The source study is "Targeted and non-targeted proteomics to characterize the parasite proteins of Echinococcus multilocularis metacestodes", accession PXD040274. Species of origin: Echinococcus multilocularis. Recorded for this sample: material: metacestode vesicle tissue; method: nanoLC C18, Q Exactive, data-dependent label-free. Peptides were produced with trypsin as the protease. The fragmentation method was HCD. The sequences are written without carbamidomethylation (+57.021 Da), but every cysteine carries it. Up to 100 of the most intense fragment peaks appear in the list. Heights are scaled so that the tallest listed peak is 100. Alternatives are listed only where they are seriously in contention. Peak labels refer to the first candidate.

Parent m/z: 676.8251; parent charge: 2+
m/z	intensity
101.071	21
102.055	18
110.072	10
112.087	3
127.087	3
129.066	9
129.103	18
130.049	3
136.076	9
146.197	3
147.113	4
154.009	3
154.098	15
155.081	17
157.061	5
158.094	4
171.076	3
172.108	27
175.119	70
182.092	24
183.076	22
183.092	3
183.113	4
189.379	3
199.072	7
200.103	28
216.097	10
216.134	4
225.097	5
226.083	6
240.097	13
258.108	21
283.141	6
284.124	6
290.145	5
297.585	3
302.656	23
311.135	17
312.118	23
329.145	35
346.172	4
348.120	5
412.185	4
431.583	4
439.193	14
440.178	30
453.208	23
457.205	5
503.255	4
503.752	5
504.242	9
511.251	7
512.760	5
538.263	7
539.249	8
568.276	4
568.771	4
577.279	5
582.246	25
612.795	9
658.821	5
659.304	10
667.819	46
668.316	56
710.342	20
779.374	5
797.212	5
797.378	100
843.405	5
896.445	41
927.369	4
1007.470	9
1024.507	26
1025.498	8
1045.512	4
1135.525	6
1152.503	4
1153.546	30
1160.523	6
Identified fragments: a1 101.071, immonium E 102.055, immonium R-NH3 112.087, immonium Y 136.076, y1-NH3 158.094, a2 172.108, y1 175.119, b2-H2O 182.092, b2-NH3 183.076, b2 200.103, SK internal 216.134, EQ-H2O internal 240.097, EQ internal 258.108, y2 290.145, b3-H2O 311.135, b3-NH3 312.118, b3 329.145, b4-H2O 439.193, b4-NH3 440.178, y3 453.208, b4 457.205, y8-H2O 2+ 503.752, y8-NH3 2+ 504.242, y8 2+ 512.760, b5-H2O 538.263, b5-NH3 539.249, y9-H2O 2+ 568.276, y9 2+ 577.279, y4 582.246, y10 2+ 612.795, precursor-H2O 2+ 667.819, precursor-NH3 2+ 668.316, y5 710.342, y6-H2O 779.374, y6 797.378, y7 896.445, y8-NH3 1007.470, y8 1024.507, y9 1153.546, b10-H2O 1160.523
Top candidate: QAEQVSKEYDR
Match confidence: very strong
Mods: none
Elemental formula: C56H89N17O22
Calculated monoisotopic mass: 1351.6368 Da
Intensity explained: 77%
Bond coverage: 10 of 10
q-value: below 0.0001
Observed mass: 1351.636 Da
Order not shown by the fragments: none